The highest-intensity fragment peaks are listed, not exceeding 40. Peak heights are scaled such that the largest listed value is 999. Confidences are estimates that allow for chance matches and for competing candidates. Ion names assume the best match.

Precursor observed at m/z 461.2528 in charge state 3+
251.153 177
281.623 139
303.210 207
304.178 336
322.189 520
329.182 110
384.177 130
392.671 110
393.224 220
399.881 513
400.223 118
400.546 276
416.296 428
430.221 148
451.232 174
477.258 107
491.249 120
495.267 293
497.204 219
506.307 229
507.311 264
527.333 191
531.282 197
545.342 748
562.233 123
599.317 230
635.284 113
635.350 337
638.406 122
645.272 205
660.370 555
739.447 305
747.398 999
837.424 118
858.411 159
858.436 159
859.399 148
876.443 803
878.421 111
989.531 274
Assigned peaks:
- y6, 747.398
- y7, 876.443
- y4, 545.342
- y5, 660.370
- b3, 322.189
- y10^3+, 399.881
- y3, 416.296
- b6, 635.350
- b3-H2O, 304.178
- y8^2+, 495.267
- y8, 989.531
- y10^2+, 599.317
- b5, 506.307
- b4, 393.224
- y2, 303.210
- y4-H2O, 527.333
- internal LH, 251.153
- internal HALE, 451.232
- y7-H2O, 858.436
- y7-NH3, 859.399
- b8, 837.424
Assignment: ALHALESDELKR
Reliability: 99%
PTMs: none
Formula: C59H100N18O20
Monoisotopic mass: 1380.7361 Da
Precursor mass error: +0.3 ppm
Bonds covered: 9 of 11

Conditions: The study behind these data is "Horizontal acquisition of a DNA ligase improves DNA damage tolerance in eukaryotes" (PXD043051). Taxonomy: Adineta vaga. Sample details: material: whole animal soluble protein extract. Digestion protease: trypsin. Source instrument: timsTOF Pro.